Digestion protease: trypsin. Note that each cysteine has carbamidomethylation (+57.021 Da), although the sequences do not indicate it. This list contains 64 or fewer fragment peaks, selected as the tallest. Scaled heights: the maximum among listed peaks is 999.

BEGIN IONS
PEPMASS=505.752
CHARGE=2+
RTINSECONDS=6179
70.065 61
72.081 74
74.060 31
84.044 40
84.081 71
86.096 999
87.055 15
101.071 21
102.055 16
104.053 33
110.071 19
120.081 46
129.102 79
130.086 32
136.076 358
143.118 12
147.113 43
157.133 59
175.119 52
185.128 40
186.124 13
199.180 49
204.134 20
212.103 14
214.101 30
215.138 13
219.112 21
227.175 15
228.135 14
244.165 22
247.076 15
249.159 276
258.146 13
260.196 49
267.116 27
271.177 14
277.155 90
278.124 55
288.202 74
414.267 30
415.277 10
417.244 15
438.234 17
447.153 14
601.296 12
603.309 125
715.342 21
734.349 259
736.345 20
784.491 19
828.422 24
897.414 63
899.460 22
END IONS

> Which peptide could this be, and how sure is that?
IYMGEEIR, 99%

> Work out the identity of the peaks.
y1 +R: 175.119
y2 +I: 288.202
y3 +E: 417.244
y5 +GE: 603.309
y6 +M: 734.349
y7 +Y: 897.414
b2 +IY: 277.155
y2-NH3: 271.177
a2: 249.159
internal MGEE: 447.153
immonium E-H2O: 84.044
immonium L/I: 86.096
immonium E: 102.055
immonium M: 104.053
immonium Y: 136.076

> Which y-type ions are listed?
y1, y2, y3, y5, y6 and y7.

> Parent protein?
DUF262 domain-containing protein (F7218_02765, A0A7K1NZI4, Helicobacter pylori), residues 542 to 549; it is shared, with other genes numbering 2.